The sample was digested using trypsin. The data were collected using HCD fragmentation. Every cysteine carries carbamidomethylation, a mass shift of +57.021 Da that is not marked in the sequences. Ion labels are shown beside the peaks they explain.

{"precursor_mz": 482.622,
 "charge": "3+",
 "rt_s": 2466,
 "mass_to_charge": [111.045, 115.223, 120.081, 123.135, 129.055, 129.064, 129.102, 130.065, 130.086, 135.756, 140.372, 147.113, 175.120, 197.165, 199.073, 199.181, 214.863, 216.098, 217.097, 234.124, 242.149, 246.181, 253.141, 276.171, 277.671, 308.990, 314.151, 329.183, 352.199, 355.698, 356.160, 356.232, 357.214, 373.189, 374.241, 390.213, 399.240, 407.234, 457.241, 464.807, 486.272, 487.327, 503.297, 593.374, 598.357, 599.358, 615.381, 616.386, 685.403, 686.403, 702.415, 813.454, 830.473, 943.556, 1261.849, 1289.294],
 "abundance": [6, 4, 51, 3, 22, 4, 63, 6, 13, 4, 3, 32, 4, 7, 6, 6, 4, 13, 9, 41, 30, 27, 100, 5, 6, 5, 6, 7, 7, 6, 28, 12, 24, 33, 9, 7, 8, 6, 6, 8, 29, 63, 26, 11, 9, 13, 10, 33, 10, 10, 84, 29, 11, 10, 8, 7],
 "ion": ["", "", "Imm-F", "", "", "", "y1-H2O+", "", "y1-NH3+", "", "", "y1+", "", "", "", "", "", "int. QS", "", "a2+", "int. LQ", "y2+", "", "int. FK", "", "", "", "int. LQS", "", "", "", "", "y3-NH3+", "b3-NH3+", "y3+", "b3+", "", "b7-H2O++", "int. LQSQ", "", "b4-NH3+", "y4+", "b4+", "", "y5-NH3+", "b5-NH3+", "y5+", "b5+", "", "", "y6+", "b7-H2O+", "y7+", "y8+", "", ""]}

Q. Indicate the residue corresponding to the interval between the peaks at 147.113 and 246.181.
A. The distance between the peaks is 99.068, which fits the residue mass of valine (V), 99.068.

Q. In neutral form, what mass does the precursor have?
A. The neutral mass is 1444.844 Da, from (m/z − 1.00728) × 3.

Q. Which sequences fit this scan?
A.
1) NFKLLQSQLQVK [high, 99%]

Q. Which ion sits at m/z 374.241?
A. m/z 374.241 is labelled y3+, which refers to the last 3 residues (QVK), charge 1+.